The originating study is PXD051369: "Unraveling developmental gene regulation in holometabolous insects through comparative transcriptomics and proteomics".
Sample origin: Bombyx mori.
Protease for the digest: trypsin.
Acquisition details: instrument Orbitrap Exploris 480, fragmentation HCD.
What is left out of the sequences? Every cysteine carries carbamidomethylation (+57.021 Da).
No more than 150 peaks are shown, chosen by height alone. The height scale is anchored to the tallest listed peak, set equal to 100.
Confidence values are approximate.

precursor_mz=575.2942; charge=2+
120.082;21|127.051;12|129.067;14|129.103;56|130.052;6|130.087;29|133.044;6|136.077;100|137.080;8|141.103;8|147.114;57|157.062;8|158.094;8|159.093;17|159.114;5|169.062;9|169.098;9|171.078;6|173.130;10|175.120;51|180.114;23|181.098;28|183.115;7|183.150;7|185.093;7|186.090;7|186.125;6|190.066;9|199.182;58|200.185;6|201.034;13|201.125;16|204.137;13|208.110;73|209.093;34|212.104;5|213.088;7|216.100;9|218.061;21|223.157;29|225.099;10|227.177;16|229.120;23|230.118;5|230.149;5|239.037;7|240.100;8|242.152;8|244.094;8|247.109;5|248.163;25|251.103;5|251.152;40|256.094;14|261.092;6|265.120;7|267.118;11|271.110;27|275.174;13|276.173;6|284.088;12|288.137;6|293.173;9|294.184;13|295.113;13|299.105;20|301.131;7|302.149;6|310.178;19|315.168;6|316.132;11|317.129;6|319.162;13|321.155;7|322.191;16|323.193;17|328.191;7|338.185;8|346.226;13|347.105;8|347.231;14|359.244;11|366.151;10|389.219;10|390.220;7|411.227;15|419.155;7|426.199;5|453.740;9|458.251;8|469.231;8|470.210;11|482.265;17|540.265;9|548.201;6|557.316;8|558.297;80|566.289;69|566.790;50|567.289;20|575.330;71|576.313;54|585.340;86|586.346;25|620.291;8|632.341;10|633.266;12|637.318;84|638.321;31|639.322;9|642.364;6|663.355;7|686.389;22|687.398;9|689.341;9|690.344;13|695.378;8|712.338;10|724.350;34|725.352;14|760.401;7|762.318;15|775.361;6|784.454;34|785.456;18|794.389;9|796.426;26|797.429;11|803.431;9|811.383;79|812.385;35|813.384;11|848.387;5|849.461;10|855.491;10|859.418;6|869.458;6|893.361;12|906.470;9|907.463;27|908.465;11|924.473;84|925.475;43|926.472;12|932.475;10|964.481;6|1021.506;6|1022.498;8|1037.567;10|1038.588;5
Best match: QPISSPAMYR (firm, 99%)
Explained intensity: 35% | Observed mass: 1148.574 Da
Peaks accounted for:
136.08: Imm-Y
137.08: Imm-Y+i
158.09: y_1-NH3
175.12: y_1
208.11: b_2-H2O
209.09: b_2-NH3
319.16: y_5^2
321.16: y_2-NH3
338.19: y_2
366.15: int(AMY)
469.23: y_3
482.27: int(PISSP)
540.27: y_4
566.29: p-H2O^2
566.79: p-H2O^2+i
567.29: p-H2O^2+2i
620.29: y_5-NH3
637.32: y_5
638.32: y_5+i
639.32: y_5+2i
663.36: b_7-H2O
724.35: y_6
725.35: y_6+i
794.39: b_8-H2O
811.38: y_7
812.39: y_7+i
813.38: y_7+2i
924.47: y_8
925.48: y_8+i
926.47: y_8+2i